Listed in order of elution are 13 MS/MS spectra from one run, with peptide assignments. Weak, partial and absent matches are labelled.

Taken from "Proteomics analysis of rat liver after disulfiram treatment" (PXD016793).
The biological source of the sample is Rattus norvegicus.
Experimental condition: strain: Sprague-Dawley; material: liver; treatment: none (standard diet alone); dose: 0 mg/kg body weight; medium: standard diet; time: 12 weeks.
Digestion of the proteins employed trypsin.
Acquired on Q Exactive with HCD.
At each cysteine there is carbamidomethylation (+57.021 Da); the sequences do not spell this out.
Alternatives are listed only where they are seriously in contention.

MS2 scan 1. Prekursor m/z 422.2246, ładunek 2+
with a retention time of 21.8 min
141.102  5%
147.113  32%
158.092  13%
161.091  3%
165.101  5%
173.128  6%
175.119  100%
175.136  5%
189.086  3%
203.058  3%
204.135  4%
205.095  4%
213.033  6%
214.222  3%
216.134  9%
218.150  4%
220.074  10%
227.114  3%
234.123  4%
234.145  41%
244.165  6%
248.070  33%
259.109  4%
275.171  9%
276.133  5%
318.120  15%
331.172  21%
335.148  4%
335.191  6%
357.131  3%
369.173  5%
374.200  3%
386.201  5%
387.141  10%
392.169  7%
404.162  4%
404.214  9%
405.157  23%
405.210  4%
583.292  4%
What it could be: no confident match

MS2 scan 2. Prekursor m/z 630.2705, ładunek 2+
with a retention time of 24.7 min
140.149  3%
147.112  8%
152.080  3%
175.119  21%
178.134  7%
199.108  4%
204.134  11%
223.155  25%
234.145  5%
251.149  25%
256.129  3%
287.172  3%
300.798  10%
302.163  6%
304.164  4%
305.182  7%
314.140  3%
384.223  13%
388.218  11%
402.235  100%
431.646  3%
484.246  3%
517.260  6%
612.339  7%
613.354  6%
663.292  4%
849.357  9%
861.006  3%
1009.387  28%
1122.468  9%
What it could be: {"LHACDDCGRR": 0.40}
Labelled peaks: 175.119 y1, 223.155 a2, 251.149 b2, 663.292 y5, 1009.387 y8

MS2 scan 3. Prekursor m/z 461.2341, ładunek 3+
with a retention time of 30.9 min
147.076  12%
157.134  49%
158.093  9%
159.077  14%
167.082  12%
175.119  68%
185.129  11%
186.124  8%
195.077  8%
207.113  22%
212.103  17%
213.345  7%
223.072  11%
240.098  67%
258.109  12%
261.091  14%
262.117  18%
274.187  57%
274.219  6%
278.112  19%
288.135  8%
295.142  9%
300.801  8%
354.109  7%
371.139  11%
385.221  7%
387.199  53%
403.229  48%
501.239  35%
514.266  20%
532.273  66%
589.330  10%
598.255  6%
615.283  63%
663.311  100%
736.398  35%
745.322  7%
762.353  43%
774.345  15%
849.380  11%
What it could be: unidentified

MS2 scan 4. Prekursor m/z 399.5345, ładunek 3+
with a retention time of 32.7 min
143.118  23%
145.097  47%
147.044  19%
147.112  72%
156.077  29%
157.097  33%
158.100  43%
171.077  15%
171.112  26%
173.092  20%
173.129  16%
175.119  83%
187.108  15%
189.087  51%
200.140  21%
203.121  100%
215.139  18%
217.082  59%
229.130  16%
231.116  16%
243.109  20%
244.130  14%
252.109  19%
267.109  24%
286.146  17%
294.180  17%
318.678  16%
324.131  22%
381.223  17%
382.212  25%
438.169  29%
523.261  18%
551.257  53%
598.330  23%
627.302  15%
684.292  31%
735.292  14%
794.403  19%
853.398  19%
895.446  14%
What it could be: {"SLGSMGADLAFK": 0.15, "HKHRSSSSDR": 0.10}
More than one sequence is compatible with the scan.
Labelled peaks for the first candidate: 147.112 y1, 173.129 a2, 294.180 y2

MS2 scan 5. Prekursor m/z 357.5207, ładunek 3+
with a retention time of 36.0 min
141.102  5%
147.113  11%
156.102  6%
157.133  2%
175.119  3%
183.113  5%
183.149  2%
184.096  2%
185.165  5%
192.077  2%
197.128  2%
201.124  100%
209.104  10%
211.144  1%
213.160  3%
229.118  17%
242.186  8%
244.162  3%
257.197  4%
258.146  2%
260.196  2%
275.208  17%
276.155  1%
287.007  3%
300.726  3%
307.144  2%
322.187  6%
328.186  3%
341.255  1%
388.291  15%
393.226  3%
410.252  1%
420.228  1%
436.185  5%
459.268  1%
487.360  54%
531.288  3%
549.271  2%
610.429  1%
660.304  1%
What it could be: unassigned

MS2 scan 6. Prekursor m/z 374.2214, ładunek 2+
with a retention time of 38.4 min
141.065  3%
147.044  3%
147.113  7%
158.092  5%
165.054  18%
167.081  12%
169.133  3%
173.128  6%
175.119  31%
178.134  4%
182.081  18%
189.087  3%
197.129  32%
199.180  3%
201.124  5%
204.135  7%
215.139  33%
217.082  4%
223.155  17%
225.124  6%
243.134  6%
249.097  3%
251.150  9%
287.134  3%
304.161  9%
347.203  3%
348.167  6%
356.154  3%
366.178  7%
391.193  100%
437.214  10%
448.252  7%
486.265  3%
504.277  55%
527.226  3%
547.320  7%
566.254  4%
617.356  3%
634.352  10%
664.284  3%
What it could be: {"LSVTATR": 0.90}
Modified residues: none; Calculated mass: 746.4287 Da; Backbone bonds with an ion: 5 of 6; Stretches of unproven order: A5-T6
Labelled peaks: 158.092 y1-NH3, 173.128 a2, 175.119 y1, 201.124 b2, 347.203 y3, 448.252 y4, 547.320 y5, 634.352 y6

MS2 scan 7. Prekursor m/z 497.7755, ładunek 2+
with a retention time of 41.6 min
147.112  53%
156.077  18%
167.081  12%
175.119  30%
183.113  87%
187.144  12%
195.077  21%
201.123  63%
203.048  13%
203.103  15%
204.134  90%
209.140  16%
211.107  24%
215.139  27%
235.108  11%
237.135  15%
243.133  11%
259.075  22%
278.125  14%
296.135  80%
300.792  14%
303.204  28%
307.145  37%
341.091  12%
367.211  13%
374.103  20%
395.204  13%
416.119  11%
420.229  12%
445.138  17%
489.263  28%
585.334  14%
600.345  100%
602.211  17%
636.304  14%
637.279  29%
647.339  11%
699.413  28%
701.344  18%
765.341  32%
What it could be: unassigned

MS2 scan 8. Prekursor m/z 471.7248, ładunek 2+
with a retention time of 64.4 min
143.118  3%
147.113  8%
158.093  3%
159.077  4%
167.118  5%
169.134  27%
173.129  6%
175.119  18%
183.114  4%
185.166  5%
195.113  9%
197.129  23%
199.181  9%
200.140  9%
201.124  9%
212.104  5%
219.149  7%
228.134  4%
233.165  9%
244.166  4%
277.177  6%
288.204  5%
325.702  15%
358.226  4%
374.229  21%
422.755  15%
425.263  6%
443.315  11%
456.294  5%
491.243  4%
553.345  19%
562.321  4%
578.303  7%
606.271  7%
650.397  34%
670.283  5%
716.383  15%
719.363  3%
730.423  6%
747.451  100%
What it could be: unidentified

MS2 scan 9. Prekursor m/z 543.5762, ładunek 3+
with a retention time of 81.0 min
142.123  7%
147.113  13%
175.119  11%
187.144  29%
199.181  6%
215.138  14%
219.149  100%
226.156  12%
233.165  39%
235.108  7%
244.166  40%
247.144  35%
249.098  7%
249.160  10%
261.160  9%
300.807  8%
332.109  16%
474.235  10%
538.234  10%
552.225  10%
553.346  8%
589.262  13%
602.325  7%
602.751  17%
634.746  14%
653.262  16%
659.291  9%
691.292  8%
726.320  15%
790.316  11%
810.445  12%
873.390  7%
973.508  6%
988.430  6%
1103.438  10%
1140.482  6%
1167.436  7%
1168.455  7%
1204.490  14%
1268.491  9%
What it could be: {"SEDSELEFSEESLK": 0.30}
Labelled peaks: 147.113 y1, 332.109 b3, 790.316 b7

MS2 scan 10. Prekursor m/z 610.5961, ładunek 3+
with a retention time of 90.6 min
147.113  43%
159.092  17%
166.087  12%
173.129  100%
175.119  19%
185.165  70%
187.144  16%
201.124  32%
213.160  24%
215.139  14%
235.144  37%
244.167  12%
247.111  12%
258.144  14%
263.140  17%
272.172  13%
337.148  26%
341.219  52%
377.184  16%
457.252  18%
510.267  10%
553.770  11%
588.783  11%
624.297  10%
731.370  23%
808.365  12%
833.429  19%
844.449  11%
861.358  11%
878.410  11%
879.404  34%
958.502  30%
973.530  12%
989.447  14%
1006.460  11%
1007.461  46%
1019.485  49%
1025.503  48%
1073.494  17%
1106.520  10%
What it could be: no confident match

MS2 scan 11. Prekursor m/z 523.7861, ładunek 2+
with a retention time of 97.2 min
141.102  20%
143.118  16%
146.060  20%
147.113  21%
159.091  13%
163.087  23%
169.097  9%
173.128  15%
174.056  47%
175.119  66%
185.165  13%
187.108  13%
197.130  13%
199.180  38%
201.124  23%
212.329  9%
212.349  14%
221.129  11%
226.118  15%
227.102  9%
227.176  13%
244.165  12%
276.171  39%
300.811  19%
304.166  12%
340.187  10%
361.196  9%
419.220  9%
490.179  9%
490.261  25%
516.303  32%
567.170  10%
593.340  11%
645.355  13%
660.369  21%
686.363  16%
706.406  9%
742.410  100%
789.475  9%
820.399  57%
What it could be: no confident match

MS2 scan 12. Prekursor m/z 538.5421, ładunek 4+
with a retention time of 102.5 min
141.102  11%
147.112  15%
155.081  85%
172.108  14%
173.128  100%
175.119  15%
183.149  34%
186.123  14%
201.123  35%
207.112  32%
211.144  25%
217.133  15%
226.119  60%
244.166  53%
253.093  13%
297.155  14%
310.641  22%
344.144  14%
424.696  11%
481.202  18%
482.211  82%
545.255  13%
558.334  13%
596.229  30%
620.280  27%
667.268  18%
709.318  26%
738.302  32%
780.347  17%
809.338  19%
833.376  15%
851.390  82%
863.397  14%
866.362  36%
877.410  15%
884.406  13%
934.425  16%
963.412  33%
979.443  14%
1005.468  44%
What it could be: unassigned

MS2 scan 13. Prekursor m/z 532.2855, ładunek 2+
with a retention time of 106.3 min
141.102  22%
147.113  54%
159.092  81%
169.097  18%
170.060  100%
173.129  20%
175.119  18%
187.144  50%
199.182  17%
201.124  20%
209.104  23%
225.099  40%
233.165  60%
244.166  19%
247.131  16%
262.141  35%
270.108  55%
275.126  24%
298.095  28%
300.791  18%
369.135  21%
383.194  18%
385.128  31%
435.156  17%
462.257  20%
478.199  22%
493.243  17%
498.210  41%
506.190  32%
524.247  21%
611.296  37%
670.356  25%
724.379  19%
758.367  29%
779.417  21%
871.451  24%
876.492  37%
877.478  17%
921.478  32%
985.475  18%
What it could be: no reliable match